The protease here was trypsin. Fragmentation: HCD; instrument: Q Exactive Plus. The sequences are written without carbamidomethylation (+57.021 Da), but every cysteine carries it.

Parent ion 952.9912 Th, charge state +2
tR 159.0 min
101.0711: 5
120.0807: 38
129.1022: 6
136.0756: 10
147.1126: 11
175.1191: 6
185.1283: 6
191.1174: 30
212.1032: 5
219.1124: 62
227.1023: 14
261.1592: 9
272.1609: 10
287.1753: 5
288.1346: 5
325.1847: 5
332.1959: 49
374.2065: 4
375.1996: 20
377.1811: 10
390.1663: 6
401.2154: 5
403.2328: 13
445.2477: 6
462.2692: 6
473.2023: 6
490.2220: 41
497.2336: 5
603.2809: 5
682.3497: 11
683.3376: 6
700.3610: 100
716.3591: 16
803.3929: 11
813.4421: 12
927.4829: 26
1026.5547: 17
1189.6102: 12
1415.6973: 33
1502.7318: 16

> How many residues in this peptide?
It contains 18 residues.

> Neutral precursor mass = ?
1903.968 Da, found by subtracting 1.00728 from the m/z and multiplying the difference by 2.

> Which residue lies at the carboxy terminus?
Lysine, K.

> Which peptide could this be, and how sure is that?
AFLASPEYVNLPIN[+0.9840]GNGK
Reliability: high, 95%
Runners-up: none

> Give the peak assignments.
147.1126 -> y1, 375.1996 -> y4, 490.2220 -> y5, 700.3610 -> y7, 813.4421 -> y8, 927.4829 -> y9, 1026.5547 -> y10, 1189.6102 -> y11, 1415.6973 -> y13, 1502.7318 -> y14, 219.1124 -> b2, 332.1959 -> b3, 403.2328 -> b4, 716.3591 -> b7, 129.1022 -> y1-H2O, 473.2023 -> y5-NH3, 683.3376 -> y7-NH3, 191.1174 -> a2, 185.1283 -> internal-LA, 227.1023 -> internal-PE, 261.1592 -> internal-FL, 272.1609 -> internal-LAS, 325.1847 -> internal-NLP, 377.1811 -> internal-YVN, 390.1663 -> internal-PEY, 497.2336 -> internal-PIN[+0.9840]GN, 120.0807 -> Imm-F, 136.0756 -> Imm-Y

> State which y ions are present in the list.
y1, y4, y5, y7, y8, y9, y10, y11, y13 and y14.